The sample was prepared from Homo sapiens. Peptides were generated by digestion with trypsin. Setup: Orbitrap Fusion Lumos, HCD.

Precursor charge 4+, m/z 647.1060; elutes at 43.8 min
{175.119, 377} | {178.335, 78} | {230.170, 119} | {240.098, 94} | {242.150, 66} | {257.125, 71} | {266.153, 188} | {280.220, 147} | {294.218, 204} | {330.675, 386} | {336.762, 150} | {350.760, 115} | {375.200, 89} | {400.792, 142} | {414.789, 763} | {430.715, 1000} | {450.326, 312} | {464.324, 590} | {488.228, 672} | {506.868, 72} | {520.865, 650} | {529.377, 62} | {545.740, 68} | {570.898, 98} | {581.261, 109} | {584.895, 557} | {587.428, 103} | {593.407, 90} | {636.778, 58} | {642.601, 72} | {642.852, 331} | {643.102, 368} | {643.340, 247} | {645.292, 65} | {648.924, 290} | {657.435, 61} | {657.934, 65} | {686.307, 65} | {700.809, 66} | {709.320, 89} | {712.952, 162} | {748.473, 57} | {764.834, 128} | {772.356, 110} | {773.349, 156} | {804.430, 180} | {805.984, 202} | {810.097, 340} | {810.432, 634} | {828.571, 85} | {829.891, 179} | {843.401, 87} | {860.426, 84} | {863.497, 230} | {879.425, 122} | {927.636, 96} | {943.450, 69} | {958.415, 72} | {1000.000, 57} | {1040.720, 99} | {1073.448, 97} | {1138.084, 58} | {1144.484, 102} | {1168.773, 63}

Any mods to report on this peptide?
Yes, the peptide is modified: a TMT 6/10/11-plex tag on the N-terminus and a TMT 6/10/11-plex tag on K1.

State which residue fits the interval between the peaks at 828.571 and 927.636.
Difference 99.065, in line with valine (V) (residue mass 99.068).

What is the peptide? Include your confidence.
  [TMT6plex]-K[TMT6plex]IQVLQQQADDAEERAER [99%]

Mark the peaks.
175.119 y(1), 375.200 y(3), 266.153 y(4)(2+), 330.675 y(5)(2+), 860.426 y(7), 430.715 y(7)(2+), 488.228 y(8)(2+), 545.740 y(9)(2+), 581.261 y(10)(2+), 645.292 y(11)(2+), 709.320 y(12)(2+), 773.349 y(13)(2+), 829.891 y(14)(2+), 879.425 y(15)(2+), 943.450 y(16)(2+), 1000.000 y(17)(2+), 587.428 b(1), 294.218 b(1)(2+), 350.760 b(2)(2+), 828.571 b(3), 414.789 b(3)(2+), 927.636 b(4), 464.324 b(4)(2+), 1040.720 b(5), 520.865 b(5)(2+), 1168.773 b(6), 584.895 b(6)(2+), 648.924 b(7)(2+), 712.952 b(8)(2+), 748.473 b(9)(2+), 805.984 b(10)(2+), 863.497 b(11)(2+), 804.430 b(17)(3+), 772.356 y(6)-17, 843.401 y(7)-17, 958.415 y(8)-17, 1073.448 y(9)-17, 1144.484 y(10)-17, 636.778 y(11)-17(2+), 700.809 y(12)-17(2+), 764.834 y(13)-17(2+), 642.601 p-18(4+), 642.852 p-17(4+), 242.150 IQ internal, 257.125 QQ internal, 230.170 tag ion, 643.102 p-17(4+)+i